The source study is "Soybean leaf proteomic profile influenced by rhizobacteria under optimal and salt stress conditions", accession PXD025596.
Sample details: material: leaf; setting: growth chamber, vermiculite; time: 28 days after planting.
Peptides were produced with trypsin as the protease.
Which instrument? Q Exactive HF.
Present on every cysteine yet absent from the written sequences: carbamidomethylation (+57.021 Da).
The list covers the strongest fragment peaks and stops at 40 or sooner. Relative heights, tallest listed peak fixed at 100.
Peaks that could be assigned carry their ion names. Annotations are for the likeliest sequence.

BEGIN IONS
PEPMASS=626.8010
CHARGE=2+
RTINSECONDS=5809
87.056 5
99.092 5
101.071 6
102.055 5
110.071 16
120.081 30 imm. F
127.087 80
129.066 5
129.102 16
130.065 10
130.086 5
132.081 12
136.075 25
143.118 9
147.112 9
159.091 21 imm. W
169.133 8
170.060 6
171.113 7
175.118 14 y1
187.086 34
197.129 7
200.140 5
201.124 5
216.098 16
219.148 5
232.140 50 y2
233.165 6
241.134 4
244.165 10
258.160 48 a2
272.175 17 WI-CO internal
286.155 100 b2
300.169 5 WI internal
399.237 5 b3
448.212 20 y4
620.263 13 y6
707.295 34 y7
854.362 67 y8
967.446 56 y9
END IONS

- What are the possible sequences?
  VWIFSGDTDGR
Probability correct: 0.99
Competing matches: none found

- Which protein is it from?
  Carboxypeptidase (LOC100783864, I1LNY6), residues 404 to 414; the same sequence is also encoded elsewhere (other genes: 1).

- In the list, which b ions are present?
  b2 and b3.

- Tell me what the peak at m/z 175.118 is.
  Peak at m/z 175.118, assigned y1: the last residue (R), charge 1+.

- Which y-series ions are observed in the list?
  y1, y2, y4, y6, y7, y8 and y9.